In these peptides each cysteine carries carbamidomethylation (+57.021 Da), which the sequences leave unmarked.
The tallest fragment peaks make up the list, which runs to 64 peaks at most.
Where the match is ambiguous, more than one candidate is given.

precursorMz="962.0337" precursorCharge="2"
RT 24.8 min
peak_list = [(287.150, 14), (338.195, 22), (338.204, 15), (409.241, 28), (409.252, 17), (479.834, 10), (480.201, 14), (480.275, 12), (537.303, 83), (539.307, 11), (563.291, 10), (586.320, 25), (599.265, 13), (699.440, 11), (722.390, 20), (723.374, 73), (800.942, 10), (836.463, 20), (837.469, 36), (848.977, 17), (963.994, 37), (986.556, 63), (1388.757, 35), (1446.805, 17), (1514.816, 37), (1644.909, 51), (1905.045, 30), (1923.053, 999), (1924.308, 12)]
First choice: [Gln->pyro-Glu]-QLLAAGWLTPEETAALKK (90%)
Chemical formula: C89H143N21O26 | Calculated monoisotopic mass: 1922.0513 Da | Backbone bonds with an ion: 7 of 17 | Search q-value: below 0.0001 | From protein: 2-oxoisovalerate dehydrogenase subunit alpha (Amuc_0887, B2UQI5) | Residues: 261-278 | Observed mass: 1922.053 Da | Residues the ladder does not order: Q1-L3, P10-K18
Fragment matches: b(3) (338.204) | b(4) (409.241) | b(5) (480.275) | b(6) (537.303) | PEETAA internal (599.265) | y(13)(2+) (722.390) | b(7) (723.374) | b(8) (836.463) | y(9) (986.556) | y(14) (1514.816) | precursor (1923.053)

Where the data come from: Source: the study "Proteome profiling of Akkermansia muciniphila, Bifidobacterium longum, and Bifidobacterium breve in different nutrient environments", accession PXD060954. The material is from Akkermansia muciniphila ATCC BAA-835. Conditions of this sample: strain: ATCC BAA-835; treatment: monoculture; medium: BHI base medium; material: cell pellet; time: 24 h. Enzyme: trypsin. Tandem mass spectra were obtained on timsTOF Pro.